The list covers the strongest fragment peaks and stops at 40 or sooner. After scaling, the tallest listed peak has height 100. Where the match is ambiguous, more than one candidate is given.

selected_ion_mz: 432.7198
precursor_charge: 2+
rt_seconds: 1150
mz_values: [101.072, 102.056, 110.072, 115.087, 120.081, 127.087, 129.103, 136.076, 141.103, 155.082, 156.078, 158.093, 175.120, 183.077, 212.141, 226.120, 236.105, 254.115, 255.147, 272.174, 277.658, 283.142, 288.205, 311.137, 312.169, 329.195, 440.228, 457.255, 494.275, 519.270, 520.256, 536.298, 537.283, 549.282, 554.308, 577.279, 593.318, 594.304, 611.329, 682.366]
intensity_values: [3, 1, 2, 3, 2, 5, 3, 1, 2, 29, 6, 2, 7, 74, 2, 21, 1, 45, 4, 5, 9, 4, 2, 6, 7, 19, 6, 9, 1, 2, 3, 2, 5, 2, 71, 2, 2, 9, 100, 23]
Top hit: [Formyl]-GPAGPQGPR
Confidence in the match: 90%
Other possibilities: none
Modified residues: formylation on the N-terminus
Chemical formula: C36H57N13O12
Monoisotopic mass: 863.4250 Da
Explained intensity: 92%
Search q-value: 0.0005
Observed mass: 863.425 Da
Peak assignments:
immonium Q: 101.07
a2: 155.08
y1-NH3: 158.09
y1: 175.12
b2: 183.08
a3: 226.12
b3-H2O: 236.11
b3: 254.12
y2-NH3: 255.15
y2: 272.17
y5++: 277.66
a4: 283.14
b4: 311.14
y3-NH3: 312.17
y3: 329.20
y4-NH3: 440.23
y4: 457.26
y5-NH3: 537.28
y5: 554.31
y6-NH3: 594.30
y6: 611.33
y7: 682.37

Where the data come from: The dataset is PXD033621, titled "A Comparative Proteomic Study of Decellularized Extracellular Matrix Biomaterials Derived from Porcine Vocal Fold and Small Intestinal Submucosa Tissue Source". This sample is of Sus scrofa origin. Experimental condition: material: vocal fold; treatment: decellularized. Digestion was done with trypsin. Tandem mass spectra were obtained on Orbitrap Fusion.